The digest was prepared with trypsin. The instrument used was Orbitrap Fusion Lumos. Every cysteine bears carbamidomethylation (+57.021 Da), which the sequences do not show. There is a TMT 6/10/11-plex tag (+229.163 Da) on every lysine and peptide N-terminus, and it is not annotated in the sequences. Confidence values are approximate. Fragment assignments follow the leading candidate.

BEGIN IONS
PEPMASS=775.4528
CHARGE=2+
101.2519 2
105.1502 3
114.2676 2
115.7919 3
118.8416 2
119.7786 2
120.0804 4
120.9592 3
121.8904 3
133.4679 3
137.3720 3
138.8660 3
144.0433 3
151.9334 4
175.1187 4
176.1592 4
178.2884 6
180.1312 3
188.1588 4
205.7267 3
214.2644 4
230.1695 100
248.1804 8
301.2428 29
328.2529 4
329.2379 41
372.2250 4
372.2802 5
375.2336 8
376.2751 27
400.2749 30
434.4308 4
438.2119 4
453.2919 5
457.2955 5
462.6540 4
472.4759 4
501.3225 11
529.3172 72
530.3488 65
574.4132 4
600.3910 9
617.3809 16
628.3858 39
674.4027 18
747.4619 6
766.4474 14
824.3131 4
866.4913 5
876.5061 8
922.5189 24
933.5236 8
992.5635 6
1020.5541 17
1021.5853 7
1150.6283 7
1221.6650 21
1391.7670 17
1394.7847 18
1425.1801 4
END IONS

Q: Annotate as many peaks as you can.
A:
ion	m/z
immonium F	120.0804
tag ion	230.1695
a1	301.2428
b1	329.2379
a2	372.2802
y1	376.2751
b2	400.2749
a3	501.3225
b3	529.3172
y3	530.3488
a4	600.3910
y4	617.3809
b4	628.3858
y5	674.4027
precursor-H2O(2+)	766.4474
b6	876.5061
y7	922.5189
b7	933.5236
a8	992.5635
b8	1020.5541
y8	1021.5853
y9	1150.6283
y10	1221.6650

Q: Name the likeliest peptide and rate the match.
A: VAEVFTGSPGK (99%)